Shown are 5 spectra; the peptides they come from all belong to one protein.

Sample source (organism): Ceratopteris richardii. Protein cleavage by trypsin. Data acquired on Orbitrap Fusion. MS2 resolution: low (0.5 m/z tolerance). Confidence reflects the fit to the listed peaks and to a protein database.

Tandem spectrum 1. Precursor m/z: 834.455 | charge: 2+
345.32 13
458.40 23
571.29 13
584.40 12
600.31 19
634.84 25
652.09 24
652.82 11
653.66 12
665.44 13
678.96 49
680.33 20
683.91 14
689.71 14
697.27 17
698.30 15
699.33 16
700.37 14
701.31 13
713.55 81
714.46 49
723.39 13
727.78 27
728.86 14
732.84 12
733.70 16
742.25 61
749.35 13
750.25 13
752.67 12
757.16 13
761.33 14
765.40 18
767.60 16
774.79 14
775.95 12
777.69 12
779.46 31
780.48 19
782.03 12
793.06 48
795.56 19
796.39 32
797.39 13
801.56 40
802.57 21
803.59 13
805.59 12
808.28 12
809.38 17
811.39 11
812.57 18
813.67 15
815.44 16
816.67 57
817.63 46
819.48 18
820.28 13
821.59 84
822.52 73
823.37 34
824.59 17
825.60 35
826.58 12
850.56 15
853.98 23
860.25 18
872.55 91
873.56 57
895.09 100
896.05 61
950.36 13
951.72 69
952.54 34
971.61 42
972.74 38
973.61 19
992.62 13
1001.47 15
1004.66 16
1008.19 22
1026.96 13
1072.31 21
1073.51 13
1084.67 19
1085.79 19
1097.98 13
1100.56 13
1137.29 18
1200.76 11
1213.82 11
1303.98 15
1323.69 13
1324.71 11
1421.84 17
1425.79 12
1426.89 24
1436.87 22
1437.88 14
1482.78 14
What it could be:
* NAGPEDLVATELLLGR	high
Identified fragments: 872.55 is y8; 713.55 is y13++; 742.25 is y14++; 873.56 is y8 13C; 971.61 is y9; 801.56 is y7; 825.60 is parent-H2O++; 796.39 is b8; 458.40 is y4; 1436.87 is b14; 802.57 is y7 13C; 680.33 is b7-NH3; 1084.67 is y10; 697.27 is b7; 1482.78 is y14; 1437.88 is b14 13C; 1323.69 is b13; 571.29 is y5; 797.39 is b8 13C; 345.32 is y3; 1425.79 is y13; 777.69 is y15++; 584.40 is b6; 1324.71 is b13 13C

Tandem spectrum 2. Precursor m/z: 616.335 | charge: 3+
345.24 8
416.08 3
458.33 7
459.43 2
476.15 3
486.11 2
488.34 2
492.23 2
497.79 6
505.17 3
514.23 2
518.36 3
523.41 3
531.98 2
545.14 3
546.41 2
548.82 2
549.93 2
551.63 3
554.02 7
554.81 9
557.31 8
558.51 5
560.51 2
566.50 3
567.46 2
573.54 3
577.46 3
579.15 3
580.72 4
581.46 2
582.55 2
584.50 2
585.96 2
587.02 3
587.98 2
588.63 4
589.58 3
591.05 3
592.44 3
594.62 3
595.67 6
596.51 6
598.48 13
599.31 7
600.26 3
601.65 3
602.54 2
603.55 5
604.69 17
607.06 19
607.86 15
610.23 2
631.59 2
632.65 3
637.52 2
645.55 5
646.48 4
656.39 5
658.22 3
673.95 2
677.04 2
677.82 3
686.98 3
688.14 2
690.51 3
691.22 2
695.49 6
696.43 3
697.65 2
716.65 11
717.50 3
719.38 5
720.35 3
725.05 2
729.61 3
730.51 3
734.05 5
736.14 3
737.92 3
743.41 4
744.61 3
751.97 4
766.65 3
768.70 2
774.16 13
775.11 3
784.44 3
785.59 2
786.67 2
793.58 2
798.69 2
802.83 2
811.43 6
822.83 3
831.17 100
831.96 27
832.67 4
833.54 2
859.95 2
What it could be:
* SVNDWNHPLGAVVLGIR	high
Identified fragments: 831.17 is y15++; 774.16 is y14++; 716.65 is y13++; 345.24 is y3; 458.33 is y4; 459.43 is y4 13C

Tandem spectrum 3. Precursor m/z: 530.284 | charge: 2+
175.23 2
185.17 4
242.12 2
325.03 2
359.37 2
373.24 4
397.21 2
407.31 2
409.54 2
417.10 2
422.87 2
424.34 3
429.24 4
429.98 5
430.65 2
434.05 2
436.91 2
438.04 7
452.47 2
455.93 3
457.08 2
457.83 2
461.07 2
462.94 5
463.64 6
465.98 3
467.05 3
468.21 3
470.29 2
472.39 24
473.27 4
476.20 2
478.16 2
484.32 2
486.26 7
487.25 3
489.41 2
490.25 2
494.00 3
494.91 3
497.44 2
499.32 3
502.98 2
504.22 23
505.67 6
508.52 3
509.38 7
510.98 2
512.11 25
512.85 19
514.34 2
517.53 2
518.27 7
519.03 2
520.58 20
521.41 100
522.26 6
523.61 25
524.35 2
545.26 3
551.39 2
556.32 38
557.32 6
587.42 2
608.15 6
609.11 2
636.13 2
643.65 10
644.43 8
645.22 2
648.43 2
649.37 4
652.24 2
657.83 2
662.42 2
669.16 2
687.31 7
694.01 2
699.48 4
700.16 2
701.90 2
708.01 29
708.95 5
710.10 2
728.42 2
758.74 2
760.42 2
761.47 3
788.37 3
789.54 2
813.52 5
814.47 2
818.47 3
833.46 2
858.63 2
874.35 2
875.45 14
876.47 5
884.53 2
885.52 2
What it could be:
* IASTMPVNAR	high
Identified fragments: 521.41 is parent-H2O++; 556.32 is y5; 504.22 is b5; 875.45 is y8; 486.26 is b5-H2O; 687.31 is y6; 557.32 is y5 13C; 876.47 is y8 13C; 185.17 is b2; 373.24 is b4; 788.37 is y7; 487.25 is b5-H2O 13C; 789.54 is y7 13C

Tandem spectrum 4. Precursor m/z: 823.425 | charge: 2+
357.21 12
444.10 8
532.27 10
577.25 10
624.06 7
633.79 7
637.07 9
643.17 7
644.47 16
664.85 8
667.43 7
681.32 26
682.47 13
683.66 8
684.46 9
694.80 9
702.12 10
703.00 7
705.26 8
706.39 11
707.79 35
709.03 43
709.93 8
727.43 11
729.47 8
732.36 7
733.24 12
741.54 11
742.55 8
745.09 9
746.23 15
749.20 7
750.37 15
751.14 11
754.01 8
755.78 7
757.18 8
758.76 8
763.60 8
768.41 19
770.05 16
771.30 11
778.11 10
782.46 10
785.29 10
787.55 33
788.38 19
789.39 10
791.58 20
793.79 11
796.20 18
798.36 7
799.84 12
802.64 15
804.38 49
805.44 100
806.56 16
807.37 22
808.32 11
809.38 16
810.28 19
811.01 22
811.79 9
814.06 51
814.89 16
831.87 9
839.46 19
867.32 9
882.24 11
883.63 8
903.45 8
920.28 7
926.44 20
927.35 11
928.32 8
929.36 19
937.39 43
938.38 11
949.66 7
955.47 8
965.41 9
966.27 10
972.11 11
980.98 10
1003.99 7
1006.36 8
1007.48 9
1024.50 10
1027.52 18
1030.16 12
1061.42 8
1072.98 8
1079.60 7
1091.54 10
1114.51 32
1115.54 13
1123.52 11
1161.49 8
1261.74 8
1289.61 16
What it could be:
* APESFSTSASPVQPIK	high
Identified fragments: 814.06 is parent-H2O++; 937.39 is a10; 1114.51 is y11; 681.32 is y6; 807.37 is b8; 926.44 is y9; 768.41 is y7; 839.46 is y8; 1027.52 is y10; 1289.61 is b13; 750.37 is y7-H2O; 682.47 is y6 13C; 1115.54 is y11 13C; 357.21 is y3; 808.32 is b8 13C; 927.35 is y9 13C; 532.27 is b5; 965.41 is b10; 1261.74 is y12; 1161.49 is b12

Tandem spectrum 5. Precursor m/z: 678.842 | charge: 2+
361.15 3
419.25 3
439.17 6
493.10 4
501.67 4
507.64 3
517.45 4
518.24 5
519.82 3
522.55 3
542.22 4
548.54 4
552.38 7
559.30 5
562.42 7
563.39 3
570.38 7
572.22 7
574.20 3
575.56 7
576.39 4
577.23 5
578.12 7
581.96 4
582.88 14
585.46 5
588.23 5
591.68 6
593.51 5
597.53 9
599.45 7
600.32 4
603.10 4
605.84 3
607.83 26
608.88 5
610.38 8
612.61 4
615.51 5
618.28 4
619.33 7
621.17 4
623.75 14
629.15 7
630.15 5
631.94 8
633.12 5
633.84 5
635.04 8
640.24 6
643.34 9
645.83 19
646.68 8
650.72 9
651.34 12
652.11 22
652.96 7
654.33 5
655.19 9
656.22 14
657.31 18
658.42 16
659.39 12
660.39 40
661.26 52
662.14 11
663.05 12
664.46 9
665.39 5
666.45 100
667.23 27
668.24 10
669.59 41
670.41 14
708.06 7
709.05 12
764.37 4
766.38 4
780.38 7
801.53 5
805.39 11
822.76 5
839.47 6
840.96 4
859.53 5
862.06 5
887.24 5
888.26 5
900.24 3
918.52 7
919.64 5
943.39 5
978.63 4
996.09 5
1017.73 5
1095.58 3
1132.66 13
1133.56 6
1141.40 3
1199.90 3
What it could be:
* SHDVLEVSEVSR	high
Identified fragments: 669.59 is parent-H2O++; 1132.66 is y10; 805.39 is y7; 918.52 is y8; 552.38 is b5; 780.38 is b7; 439.17 is b4; 1133.56 is y10 13C; 577.23 is y5; 559.30 is y5-H2O; 919.64 is y8 13C; 1095.58 is b10; 361.15 is y3

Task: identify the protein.
CBM20 domain-containing protein (KP509_04G019300, A0A8T2UUW0).

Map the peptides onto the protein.
SHDVLEVSEVSR (169-180), NAGPEDLVATELLLGR (397-412), SVNDWNHPLGAVVLGIR (564-580), APESFSTSASPVQPIK (816-831), IASTMPVNAR (948-957).

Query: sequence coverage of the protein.
Covered residues: 71/1171 (6%).